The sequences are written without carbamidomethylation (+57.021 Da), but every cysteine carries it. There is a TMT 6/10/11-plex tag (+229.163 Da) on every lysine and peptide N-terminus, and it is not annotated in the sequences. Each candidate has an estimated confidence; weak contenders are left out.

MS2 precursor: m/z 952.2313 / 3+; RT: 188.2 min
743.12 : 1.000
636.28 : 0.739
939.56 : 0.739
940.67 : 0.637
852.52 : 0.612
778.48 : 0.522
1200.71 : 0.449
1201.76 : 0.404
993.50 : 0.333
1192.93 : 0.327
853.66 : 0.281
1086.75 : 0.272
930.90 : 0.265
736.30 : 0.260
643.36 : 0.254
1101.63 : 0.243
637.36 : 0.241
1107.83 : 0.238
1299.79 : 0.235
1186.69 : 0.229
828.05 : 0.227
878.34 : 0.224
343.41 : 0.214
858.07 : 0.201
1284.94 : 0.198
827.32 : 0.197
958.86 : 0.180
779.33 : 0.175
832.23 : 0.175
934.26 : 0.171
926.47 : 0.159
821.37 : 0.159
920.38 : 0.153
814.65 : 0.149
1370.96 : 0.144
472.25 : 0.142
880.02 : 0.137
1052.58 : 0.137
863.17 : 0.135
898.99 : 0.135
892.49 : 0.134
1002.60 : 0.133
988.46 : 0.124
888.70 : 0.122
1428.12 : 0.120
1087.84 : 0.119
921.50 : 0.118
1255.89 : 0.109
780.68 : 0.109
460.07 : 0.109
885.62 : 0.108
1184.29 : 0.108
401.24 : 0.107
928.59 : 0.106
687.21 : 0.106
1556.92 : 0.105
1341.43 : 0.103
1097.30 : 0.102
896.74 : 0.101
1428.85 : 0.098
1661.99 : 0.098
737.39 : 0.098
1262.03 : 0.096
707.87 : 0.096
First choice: LPPVPPQEVGQLAVNFSPALVALLR, probability 0.99
PTMs: only the fixed ones; Theoretical neutral mass: 2853.6683 Da; Backbone bonds with an ion: 10 of 24; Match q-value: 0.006; Source protein: Dynein heavy chain 17 (PAPYR_7802, A0ABQ8UEL3); Location: 683-707; Species: Paratrimastix pyriformis; Residues the ladder does not order: L1-V4, P5-V9, G10-L12, P18-V21, L23-R25
Peak labels: y3 = 401.24, y4 = 472.25, b4 = 636.28, b4 13C = 637.36, b12++ = 743.12, b13++ = 778.48, b14++ = 828.05, y8 = 852.52, y8 13C = 853.66, y9 = 939.56, b16++ = 958.86, b17-H2O++ or b17-NH3++ = 993.50, y20-H2O++ = 1052.58, y10 = 1086.75, y10 13C = 1087.84, b9 = 1186.69, y11 = 1200.71, y11 13C = 1201.76, y12 = 1299.79, y13 = 1370.96

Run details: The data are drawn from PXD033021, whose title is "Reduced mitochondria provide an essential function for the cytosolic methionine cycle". The sample under study is from Paratrimastix pyriformis. Conditions of this sample: material: cells; tmt channels: differential centrifugation subcellular fractions (LOPIT). The proteins were cleaved with trypsin. Fragmentation was carried out by CID, with Orbitrap Fusion as the instrument. Expect fragment mass errors of up to 0.5 m/z.